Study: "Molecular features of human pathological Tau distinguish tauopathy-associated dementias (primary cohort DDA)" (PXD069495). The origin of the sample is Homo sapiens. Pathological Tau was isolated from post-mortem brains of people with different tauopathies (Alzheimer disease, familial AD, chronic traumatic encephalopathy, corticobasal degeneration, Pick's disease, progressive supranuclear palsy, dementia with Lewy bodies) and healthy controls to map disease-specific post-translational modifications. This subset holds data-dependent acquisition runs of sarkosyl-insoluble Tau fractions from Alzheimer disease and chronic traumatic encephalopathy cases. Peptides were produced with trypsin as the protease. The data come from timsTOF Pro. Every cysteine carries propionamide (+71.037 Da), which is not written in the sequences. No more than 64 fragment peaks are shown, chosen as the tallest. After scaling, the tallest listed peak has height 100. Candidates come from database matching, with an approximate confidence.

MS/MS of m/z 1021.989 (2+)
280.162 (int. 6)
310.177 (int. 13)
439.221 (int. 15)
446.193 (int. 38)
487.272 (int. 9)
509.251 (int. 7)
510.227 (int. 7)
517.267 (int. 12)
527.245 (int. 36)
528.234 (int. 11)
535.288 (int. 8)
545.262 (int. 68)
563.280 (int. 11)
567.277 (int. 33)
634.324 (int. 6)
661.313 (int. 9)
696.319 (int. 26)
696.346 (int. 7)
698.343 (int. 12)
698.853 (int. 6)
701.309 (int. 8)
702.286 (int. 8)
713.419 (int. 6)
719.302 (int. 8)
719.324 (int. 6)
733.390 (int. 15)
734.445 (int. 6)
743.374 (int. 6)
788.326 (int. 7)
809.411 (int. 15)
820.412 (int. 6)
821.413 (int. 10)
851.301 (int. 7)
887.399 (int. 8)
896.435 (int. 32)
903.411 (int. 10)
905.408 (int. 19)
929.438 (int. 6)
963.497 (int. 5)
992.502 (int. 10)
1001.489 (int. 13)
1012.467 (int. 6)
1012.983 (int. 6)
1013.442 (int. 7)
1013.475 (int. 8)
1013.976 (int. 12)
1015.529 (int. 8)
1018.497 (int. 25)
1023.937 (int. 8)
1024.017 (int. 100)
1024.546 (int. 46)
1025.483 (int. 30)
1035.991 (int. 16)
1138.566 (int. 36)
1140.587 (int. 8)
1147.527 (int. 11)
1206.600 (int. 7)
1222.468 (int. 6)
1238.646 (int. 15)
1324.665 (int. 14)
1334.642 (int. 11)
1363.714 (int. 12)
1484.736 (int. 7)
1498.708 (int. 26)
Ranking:
- TSEQVCSVLESLEQEYK	almost certain, 99%
Formula: C86H139N21O34S | Monoisotopic mass: 2041.9514 Da | Bonds covered: 11 of 16 | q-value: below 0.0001 | Protein: Triple functional domain protein (TRIO, O75962) | Protein positions: 1019-1035 | Taxon: Homo sapiens | Neutral mass: 2041.963 Da | Stretches of unproven order: T1-Q4, S7-V8, Y16-K17
Fragment ions: 310.177 (y2), 439.221 (y3), 567.277 (y4), 696.319 (y5), 809.411 (y6), 896.435 (y7), 1025.483 (y8), 1138.566 (y9), 1324.665 (y11), 1498.708 (y12), 446.193 (b4), 545.262 (b5), 719.302 (b6), 905.408 (b8), 1018.497 (b9), 1147.527 (b10), 527.245 (b5-18), 528.234 (b5-17), 702.286 (b6-17), 788.326 (b7-18), 887.399 (b8-18), 1012.983 (parent-18^2), 1013.475 (parent-17^2), 1013.976 (parent-17^2 isotope)